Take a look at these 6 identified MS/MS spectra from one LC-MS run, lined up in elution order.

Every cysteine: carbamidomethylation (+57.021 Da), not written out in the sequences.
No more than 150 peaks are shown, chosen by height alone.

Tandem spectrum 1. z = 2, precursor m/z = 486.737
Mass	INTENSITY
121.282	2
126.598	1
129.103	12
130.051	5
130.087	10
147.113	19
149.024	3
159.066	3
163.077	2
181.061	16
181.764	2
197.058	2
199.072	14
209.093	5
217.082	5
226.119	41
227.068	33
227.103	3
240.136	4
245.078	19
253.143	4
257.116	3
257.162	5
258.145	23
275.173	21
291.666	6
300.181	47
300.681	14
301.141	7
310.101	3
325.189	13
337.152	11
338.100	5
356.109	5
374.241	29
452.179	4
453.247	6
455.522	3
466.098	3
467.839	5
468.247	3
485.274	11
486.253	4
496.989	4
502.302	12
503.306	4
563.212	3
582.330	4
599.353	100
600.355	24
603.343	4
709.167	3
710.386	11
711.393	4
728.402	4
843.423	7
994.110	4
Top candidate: EDEPQVQK
Match confidence: very strong, 99%
Theoretical neutral mass: 971.4560 Da | Intensity explained: 78% | From protein: Mitogen-activated protein kinase 12 (MAPK12, P53778) | Organism: Homo sapiens
Fragment matches: y1-18 129.103, y1-17 130.087, y1 147.113, EP-18 internal 209.093, a2 217.082, PQ internal 226.119, b2-18 227.068, EP internal 227.103, b2 245.078, y2-18 257.162, y2-17 258.145, y2 275.173, y5-17(2+) 291.666, y5(2+) 300.181, y5(2+) 13C 300.681, PQV internal 325.189, b3-18 356.109, y3 374.241, PQVQ internal 453.247, y4 502.302, y4 13C 503.306, y5-17 582.330, y5 599.353, y5 13C 600.355, y6-18 710.386, y6-18 13C 711.393, y6 728.402, y7 843.423

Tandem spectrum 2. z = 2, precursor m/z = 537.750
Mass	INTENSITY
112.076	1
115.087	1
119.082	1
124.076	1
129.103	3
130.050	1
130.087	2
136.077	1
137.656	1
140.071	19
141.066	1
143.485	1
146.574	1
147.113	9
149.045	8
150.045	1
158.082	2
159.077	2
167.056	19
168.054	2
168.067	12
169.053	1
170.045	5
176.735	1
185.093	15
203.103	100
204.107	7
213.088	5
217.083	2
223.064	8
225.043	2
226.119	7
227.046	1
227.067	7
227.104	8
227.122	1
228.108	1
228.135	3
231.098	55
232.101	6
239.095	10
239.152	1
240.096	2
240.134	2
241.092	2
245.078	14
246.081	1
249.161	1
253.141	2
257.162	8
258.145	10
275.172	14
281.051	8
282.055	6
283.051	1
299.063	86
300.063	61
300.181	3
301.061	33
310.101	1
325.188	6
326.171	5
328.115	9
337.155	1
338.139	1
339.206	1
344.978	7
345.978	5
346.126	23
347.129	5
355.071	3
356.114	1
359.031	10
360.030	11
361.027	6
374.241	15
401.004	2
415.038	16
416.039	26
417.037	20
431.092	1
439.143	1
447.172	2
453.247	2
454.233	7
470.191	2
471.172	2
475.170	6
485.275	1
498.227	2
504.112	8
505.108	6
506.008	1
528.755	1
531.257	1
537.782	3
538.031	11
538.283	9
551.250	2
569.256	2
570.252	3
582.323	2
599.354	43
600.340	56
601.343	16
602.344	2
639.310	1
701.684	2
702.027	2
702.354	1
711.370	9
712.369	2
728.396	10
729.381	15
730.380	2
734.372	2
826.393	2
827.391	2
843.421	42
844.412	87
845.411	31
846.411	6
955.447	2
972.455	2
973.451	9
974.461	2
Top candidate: TEDEPQ[Deamidated]VQK
Match confidence: very strong, 99%
Theoretical neutral mass: 1073.4877 Da | Intensity explained: 48% | From protein: Mitogen-activated protein kinase 12 (MAPK12, P53778) | Organism: Homo sapiens
Fragment matches: y1-18 129.103, y1-17 130.087, y1 147.113, a2 203.103, a2 13C 204.107, b2-18 213.088, ED-28 internal 217.083, ED-18 internal 227.067, EP internal 227.104, EP internal 13C 228.108, VQ internal 228.135, b2 231.098, b2 13C 232.101, ED internal 245.078, ED internal 13C 246.081, y2-18 257.162, y2-17 258.145, y2 275.172, PQ[Deamidated]V internal 326.171, b3-18 328.115, b3 346.126, b3 13C 347.129, y3 374.241, a4 447.172, PQ[Deamidated]VQ internal 454.233, EDEP internal 471.172, b4 475.170, y4-18 485.275, y5 600.340, y5 13C 601.343, y5 13C2 602.344, y6-18 711.370, y6-18 13C 712.369, y6 729.381, y6 13C 730.380, y7-18 826.393, y7-18 13C 827.391, y7 844.412, y7 13C 845.411, y7 13C2 846.411, y8-18 955.447, y8 973.451, y8 13C 974.461

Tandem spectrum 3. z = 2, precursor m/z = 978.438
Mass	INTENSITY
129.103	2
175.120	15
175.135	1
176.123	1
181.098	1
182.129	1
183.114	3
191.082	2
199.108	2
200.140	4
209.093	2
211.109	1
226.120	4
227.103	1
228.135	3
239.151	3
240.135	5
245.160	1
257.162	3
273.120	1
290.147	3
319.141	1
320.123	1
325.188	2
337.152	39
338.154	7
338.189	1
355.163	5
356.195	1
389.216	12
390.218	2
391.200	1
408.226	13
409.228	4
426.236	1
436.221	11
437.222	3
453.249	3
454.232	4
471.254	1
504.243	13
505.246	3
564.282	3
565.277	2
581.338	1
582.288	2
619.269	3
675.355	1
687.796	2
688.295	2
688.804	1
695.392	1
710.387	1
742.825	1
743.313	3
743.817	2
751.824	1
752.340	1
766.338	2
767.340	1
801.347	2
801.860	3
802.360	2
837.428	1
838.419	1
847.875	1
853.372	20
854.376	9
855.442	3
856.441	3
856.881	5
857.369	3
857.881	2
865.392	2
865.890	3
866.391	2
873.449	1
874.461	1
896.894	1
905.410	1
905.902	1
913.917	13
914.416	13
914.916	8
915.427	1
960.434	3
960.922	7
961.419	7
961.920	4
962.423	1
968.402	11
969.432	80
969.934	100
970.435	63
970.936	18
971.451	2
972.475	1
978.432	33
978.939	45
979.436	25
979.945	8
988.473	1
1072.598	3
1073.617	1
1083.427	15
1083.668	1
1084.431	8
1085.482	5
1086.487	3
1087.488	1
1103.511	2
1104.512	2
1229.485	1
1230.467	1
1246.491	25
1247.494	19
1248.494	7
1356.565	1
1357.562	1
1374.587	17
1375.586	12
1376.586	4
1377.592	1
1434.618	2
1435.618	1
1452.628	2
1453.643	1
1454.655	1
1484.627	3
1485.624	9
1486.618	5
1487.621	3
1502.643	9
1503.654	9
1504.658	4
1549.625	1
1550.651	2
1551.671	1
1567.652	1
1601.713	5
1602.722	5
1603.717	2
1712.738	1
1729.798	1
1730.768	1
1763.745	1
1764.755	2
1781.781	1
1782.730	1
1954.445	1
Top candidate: EPQVQKYDDSFDDVDR
Match confidence: very strong, 99%
Theoretical neutral mass: 1954.8545 Da | Intensity explained: 89% | From protein: Mitogen-activated protein kinase 12 (MAPK12, P53778) | Organism: Homo sapiens
Fragment matches: y1 175.120, y1 13C 176.123, a2 199.108, QV-28 internal 200.140, b2-18 209.093, PQ internal 226.120, b2 227.103, QV internal 228.135, QK internal 257.162, y2-17 273.120, y2 290.147, PQV internal 325.188, b3-18 337.152, b3-18 13C 338.154, b3 355.163, QVQ internal 356.195, y3 389.216, y3 13C 390.218, a4 426.236, b4-18 436.221, b4-18 13C 437.222, PQVQ internal 453.249, b4 454.232, y4 504.243, y4 13C 505.246, b5-18 564.282, b5 582.288, y5 619.269, y11(2+) 687.796, y11(2+) 13C 688.295, b6 710.387, y12-18(2+) 742.825, y12-17(2+) 743.313, y12-17(2+) 13C 743.817, y12(2+) 751.824, y6 766.338, y6 13C 767.340, y7 853.372, y7 13C 854.376, b7-18 855.442, b7-18 13C 856.441, y14-17(2+) 856.881, y14(2+) 865.392, y14(2+) 13C 865.890, y14(2+) 13C2 866.391, b7 873.449, y15-17(2+) 905.410, y15(2+) 913.917, y15(2+) 13C 914.416, y15(2+) 13C2 914.916, y8 968.402, prec-18(2+) 969.432, prec-18(2+) 13C 969.934, prec-18(2+) 13C2 970.435, prec-18(2+) 13C3 970.936, b8-17 971.451, prec(2+) 978.432, prec(2+) 13C 978.939, prec(2+) 13C2 979.436, prec(2+) 13C3 979.945, b8 988.473, y9 1083.427, y9 13C 1084.431, b9-18 1085.482, b9-18 13C 1086.487, b9-18 13C2 1087.488, b9 1103.511, b9 13C 1104.512, y10 1246.491, y10 13C 1247.494, y10 13C2 1248.494, y11-18 1356.565, y11-18 13C 1357.562, y11 1374.587, y11 13C 1375.586, y11 13C2 1376.586, y11 13C3 1377.592, b12-18 1434.618, b12-18 13C 1435.618, b12 1452.628, b12 13C 1453.643, b12 13C2 1454.655, y12-18 1484.627, y12-17 1485.624, y12-17 13C 1486.618, y12-17 13C2 1487.621, y12 1502.643, y12 13C 1503.654, y12 13C2 1504.658, b13 1567.652, y13 1601.713, y13 13C 1602.722, y13 13C2 1603.717, y14-17 1712.738, b15-18 1763.745, b15-18 13C 1764.755

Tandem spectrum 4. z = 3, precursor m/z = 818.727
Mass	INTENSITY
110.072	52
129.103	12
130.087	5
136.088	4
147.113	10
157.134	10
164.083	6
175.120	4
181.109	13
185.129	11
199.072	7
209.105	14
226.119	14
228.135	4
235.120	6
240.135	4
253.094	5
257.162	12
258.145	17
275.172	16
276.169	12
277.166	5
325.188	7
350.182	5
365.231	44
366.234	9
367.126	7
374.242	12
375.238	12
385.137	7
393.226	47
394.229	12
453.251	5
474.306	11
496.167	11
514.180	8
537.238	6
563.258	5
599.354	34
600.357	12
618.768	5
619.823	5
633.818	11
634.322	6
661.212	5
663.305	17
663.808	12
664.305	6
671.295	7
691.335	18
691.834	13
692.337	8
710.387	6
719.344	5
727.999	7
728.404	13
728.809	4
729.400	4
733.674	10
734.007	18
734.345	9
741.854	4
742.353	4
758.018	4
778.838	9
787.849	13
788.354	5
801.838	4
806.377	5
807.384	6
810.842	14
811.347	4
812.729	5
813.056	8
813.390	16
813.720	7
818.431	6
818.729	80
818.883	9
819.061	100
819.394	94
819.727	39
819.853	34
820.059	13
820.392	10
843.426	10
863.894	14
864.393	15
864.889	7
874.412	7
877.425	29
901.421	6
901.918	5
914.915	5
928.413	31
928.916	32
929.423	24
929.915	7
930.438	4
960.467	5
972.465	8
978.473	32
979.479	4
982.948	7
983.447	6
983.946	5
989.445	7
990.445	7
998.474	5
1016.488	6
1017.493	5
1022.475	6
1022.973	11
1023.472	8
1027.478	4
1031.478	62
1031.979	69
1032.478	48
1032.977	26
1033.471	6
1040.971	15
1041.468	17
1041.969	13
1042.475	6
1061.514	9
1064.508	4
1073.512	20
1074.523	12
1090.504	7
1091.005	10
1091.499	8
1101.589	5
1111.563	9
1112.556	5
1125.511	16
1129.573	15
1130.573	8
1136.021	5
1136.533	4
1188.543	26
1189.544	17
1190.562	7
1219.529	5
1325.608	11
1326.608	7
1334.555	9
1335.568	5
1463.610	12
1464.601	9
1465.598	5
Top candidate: ALAHPYFESLHDTEDEPQVQK
Match confidence: very strong, 99%
Theoretical neutral mass: 2453.1499 Da | Intensity explained: 75% | From protein: Mitogen-activated protein kinase 12 (MAPK12, P53778) | Organism: Homo sapiens
Fragment matches: immonium H 110.072, y1-18 129.103, y1-17 130.087, y1 147.113, a2 157.134, AH-28 internal 181.109, b2 185.129, AH internal 209.105, PQ internal 226.119, QV internal 228.135, HP internal 235.120, HD internal 253.094, y2-18 257.162, y2-17 258.145, y2 275.172, PQV internal 325.188, a4 365.231, a4 13C 366.234, y3 374.242, b4 393.226, b4 13C 394.229, PYFE internal 537.238, y5 599.354, y5 13C 600.357, b11(2+) 633.818, b11(2+) 13C 634.322, y11(2+) 663.305, y11(2+) 13C 663.808, y11(2+) 13C2 664.305, b12(2+) 691.335, b12(2+) 13C 691.834, b12(2+) 13C2 692.337, y6-18 710.387, y6 728.404, y18(3+) 733.674, y18(3+) 13C 734.007, y18(3+) 13C2 734.345, b13(2+) 741.854, b13(2+) 13C 742.353, b14(2+) 806.377, prec-18(3+) 812.729, prec-17(3+) 813.056, prec-17(3+) 13C 813.390, prec-17(3+) 13C2 813.720, prec(3+) 818.729, prec(3+) 13C 819.061, prec(3+) 13C2 819.394, prec(3+) 13C3 819.727, y7 843.426, b15(2+) 863.894, b15(2+) 13C 864.393, b15(2+) 13C2 864.889, y15(2+) 901.421, y15(2+) 13C 901.918, b16(2+) 928.413, b16(2+) 13C 928.916, b16(2+) 13C2 929.423, y8 972.465, y16(2+) 982.948, y16(2+) 13C 983.447, y16(2+) 13C2 983.946, b9-18 998.474, b9 1016.488, b9 13C 1017.493, y17-18(2+) 1022.475, y17-17(2+) 1022.973, y17-17(2+) 13C 1023.472, y17(2+) 1031.478, y17(2+) 13C 1031.979, y17(2+) 13C2 1032.478, y17(2+) 13C3 1032.977, b18(2+) 1040.971, b18(2+) 13C 1041.468, b18(2+) 13C2 1041.969, b18(2+) 13C3 1042.475, y9 1073.512, y9 13C 1074.523, b19(2+) 1090.504, b19(2+) 13C 1091.005, b19(2+) 13C2 1091.499, b10-18 1111.563, b10 1129.573, b10 13C 1130.573, y10 1188.543, y10 13C 1189.544, y11 1325.608, y11 13C 1326.608

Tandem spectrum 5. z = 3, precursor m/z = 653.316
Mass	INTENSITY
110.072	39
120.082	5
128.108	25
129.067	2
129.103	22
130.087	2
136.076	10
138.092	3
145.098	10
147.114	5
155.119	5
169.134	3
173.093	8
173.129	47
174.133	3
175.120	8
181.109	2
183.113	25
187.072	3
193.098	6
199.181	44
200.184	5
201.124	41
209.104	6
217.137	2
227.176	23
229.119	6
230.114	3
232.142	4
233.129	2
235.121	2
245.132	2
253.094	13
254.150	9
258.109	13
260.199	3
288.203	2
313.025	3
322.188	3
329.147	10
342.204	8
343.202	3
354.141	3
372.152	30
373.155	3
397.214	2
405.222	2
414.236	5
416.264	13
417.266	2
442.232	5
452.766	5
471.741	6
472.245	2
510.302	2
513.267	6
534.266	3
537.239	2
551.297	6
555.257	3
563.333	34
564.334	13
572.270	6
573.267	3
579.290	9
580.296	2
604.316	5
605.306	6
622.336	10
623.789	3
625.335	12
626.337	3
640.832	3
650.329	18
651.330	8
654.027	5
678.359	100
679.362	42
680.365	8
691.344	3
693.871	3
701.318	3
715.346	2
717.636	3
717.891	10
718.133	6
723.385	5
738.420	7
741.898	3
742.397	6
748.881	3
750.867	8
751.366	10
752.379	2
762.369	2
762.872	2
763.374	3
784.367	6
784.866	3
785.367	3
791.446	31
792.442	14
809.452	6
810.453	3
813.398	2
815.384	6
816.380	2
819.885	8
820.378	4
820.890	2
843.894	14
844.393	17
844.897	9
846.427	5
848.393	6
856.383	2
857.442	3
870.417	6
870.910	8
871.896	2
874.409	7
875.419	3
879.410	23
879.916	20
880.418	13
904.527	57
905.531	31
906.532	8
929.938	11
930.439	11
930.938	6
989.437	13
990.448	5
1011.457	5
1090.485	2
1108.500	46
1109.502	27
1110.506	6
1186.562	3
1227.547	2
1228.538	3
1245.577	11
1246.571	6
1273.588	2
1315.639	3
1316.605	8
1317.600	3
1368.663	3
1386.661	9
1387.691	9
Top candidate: VTAGEALAHPYFESLHDT
Match confidence: very strong, 99%
Theoretical neutral mass: 1956.9218 Da | Intensity explained: 38% | From protein: Mitogen-activated protein kinase 12 (MAPK12, P53778) | Organism: Homo sapiens
Fragment matches: immonium H 110.072, immonium F 120.082, immonium Y 136.076, a2 173.129, a2 13C 174.133, b2-18 183.113, b2 201.124, TAG internal 230.114, b3-18 254.150, AGE internal 258.109, LAH internal 322.188, AGEA internal 329.147, y3-18 354.141, y3 372.152, y3 13C 373.155, PYFE internal 537.239, y5 572.270, y6 701.318, y12(2+) 715.346, y13(2+) 750.867, y13(2+) 13C 751.366, y14(2+) 815.384, y15(2+) 843.894, y15(2+) 13C 844.393, y15(2+) 13C2 844.897, y7 848.393, y16-18(2+) 870.417, y16(2+) 879.410, y16(2+) 13C 879.916, y16(2+) 13C2 880.418, y17(2+) 929.938, y17(2+) 13C 930.439, y17(2+) 13C2 930.938, y8 1011.457, y9-18 1090.485, y9 1108.500, y9 13C 1109.502, y9 13C2 1110.506, y10-18 1227.547, y10 1245.577, y10 13C 1246.571, y11 1316.605, y11 13C 1317.600, b13-18 1368.663, b13 1386.661

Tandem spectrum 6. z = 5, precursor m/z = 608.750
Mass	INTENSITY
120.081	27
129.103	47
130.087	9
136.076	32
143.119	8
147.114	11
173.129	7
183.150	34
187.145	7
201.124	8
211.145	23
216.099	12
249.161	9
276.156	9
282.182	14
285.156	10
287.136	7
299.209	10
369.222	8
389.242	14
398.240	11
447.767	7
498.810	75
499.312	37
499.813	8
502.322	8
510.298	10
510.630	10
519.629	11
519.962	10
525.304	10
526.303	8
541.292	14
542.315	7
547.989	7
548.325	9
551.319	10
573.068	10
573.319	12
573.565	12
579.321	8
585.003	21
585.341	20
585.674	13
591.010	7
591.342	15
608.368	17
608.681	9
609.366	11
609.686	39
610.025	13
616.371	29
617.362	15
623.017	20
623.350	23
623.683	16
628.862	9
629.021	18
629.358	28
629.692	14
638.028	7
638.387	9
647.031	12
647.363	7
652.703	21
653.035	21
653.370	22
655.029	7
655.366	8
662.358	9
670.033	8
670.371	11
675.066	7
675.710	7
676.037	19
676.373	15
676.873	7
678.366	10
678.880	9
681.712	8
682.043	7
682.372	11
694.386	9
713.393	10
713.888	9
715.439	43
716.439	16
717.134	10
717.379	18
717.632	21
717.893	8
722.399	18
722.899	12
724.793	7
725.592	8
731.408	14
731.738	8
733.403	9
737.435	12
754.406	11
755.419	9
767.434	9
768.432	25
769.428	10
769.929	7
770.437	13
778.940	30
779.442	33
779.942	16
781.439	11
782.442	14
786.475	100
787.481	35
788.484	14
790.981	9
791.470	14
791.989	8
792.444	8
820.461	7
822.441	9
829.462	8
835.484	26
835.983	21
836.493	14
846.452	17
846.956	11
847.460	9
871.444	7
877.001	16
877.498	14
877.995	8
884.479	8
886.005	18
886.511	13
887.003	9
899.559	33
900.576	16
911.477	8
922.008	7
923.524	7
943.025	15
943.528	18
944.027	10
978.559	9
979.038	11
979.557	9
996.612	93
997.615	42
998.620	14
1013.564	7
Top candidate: KGLPELEKKDFASILTNASPLAVNLLEK picked at isotope +1
Match confidence: strong, 90%
Theoretical neutral mass: 3037.7063 Da | Intensity explained: 60% | From protein: Mitogen-activated protein kinase 12 (MAPK12, P53778) | Organism: Homo sapiens
Fragment matches: immonium F 120.081, y1-18 129.103, y1-17 130.087, y1 147.114, SI-28 internal 173.129, LP-28 internal 183.150, SI internal 201.124, LP internal 211.145, TN internal 216.099, y2 276.156, b3-17 282.182, AVN internal 285.156, TNA internal 287.136, b3 299.209, y3 389.242, LAVN internal 398.240, y9(2+) 498.810, y9(2+) 13C 499.312, y9(2+) 13C2 499.813, y4 502.322, b14(3+) 519.629, b14(3+) 13C 519.962, b5 525.304, b5 13C 526.303, b16(3+) 591.010, b16(3+) 13C 591.342, y5 616.371, b17(3+) 629.021, b17(3+) 13C 629.358, b17(3+) 13C2 629.692, b6 638.387, b18(3+) 652.703, b18(3+) 13C 653.035, b18(3+) 13C2 653.370, b12-17(2+) 670.371, b12(2+) 678.880, b19(3+) 681.712, b19(3+) 13C 682.043, b19(3+) 13C2 682.372, b13-18(2+) 713.393, b13-18(2+) 13C 713.888, y6 715.439, y6 13C 716.439, b13(2+) 722.399, b13(2+) 13C 722.899, b7 767.434, b7 13C 768.432, b7 13C2 769.428, b14(2+) 778.940, b14(2+) 13C 779.442, b14(2+) 13C2 779.942, y7 786.475, y7 13C 787.481, y7 13C2 788.484, b15(2+) 835.484, b15(2+) 13C 835.983, b16-18(2+) 877.001, b16-18(2+) 13C 877.498, b16-18(2+) 13C2 877.995, b16(2+) 886.005, b16(2+) 13C 886.511, y8 899.559, b17(2+) 943.025, b17(2+) 13C 943.528, b17(2+) 13C2 944.027, b18(2+) 978.559, y9 996.612, y9 13C 997.615, y9 13C2 998.620

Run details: The sample was prepared from Homo sapiens. The spectra were recorded with HCD fragmentation.